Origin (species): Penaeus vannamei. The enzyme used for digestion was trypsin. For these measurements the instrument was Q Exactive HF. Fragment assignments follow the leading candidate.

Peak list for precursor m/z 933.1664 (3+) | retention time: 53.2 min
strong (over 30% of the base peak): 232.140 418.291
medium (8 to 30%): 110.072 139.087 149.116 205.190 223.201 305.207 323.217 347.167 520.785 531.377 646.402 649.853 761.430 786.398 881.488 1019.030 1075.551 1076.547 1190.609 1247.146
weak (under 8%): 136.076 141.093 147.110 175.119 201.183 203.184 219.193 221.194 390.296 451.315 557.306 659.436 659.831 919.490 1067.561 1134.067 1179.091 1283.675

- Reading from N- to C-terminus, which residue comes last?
  That is arginine (R).

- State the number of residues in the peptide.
  Its length is 22 residues.

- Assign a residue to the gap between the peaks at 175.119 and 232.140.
  The separation is 57.021, consistent with glycine (G) at residue mass 57.021.

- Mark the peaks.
  175.119 y1+ +R
232.140 y2+ +G
347.167 y3+ +N[Deamidated]
557.306 y5+ +PL
881.488 y8+ +PVQ
649.853 y11++ +NFR
1019.030 y18++
1076.547 y19++ +D
1134.067 y20++ +D
1190.609 y21++ +L
418.291 b1+ +[iTRAQ8plex]-L
531.377 b2+ +L
646.402 b3+ +D
761.430 b4+ +D
1075.551 b7+ +AEN
1283.675 b20++
390.296 a1+

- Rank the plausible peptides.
  [iTRAQ8plex]-LLDDAENPIVDNFRPVQPLN[Deamidated]GR (very strong, 99%)